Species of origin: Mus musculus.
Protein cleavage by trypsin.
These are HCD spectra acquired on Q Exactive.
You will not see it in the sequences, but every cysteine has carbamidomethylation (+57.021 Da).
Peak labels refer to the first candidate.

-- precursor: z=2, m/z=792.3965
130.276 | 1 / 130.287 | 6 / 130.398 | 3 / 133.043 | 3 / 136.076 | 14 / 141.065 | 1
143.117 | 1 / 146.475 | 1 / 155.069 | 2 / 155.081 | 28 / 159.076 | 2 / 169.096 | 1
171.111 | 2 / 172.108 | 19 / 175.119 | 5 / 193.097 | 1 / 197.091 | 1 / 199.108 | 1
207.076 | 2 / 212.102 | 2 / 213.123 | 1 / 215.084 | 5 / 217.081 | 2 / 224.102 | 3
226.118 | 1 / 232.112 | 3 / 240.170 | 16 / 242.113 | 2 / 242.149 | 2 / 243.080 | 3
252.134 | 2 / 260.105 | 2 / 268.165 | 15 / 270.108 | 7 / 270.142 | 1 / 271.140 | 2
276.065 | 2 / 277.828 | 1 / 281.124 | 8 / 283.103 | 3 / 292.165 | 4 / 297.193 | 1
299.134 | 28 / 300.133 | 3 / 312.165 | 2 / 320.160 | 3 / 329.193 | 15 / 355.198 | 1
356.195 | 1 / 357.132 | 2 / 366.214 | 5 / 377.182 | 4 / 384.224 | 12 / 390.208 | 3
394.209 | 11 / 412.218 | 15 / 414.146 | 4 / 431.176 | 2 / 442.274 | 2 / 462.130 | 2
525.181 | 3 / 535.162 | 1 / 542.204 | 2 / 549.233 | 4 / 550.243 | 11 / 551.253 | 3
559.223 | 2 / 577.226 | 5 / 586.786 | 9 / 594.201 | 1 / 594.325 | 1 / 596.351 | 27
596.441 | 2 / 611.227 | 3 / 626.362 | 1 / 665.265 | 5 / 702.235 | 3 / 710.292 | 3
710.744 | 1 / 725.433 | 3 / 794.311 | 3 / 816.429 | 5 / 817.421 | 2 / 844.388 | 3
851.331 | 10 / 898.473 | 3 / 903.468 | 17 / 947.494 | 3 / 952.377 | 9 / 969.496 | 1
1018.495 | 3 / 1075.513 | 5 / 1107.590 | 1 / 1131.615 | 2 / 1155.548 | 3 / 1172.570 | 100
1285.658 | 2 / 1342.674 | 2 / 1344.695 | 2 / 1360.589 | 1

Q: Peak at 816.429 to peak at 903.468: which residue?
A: Measured gap 87.039 versus residue mass 87.032: a match to serine (S).

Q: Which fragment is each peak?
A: 175.12 y1 | 329.19 y3 | 442.27 y4 | 596.35 y6 | 816.43 y8 | 903.47 y9 | 1018.50 y10 | 1075.51 y11 | 1172.57 y12 | 586.79 y12++ | 1285.66 y13 | 1342.67 y14 | 242.11 b3 | 299.13 b4 | 412.22 b5 | 312.17 y3-NH3 | 1155.55 y12-NH3 | 224.10 b3-H2O | 281.12 b4-H2O | 394.21 b5-H2O | 271.14 a4 | 384.22 a5 | 143.12 internal GI-CO | 155.08 internal PG | 171.11 internal GI | 268.17 internal PGI | 270.11 internal PGD | 355.20 internal SPGI | 577.23 internal PGDSGY | 136.08 immonium Y

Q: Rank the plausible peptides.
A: {"GSPGIPGDSGYPGLPGR": 0.99}

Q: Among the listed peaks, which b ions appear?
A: b3, b4 and b5.

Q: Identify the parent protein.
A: Collagen alpha-1(IV) chain (Col4a1, P02463), residues 299 to 315.

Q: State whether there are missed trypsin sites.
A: No.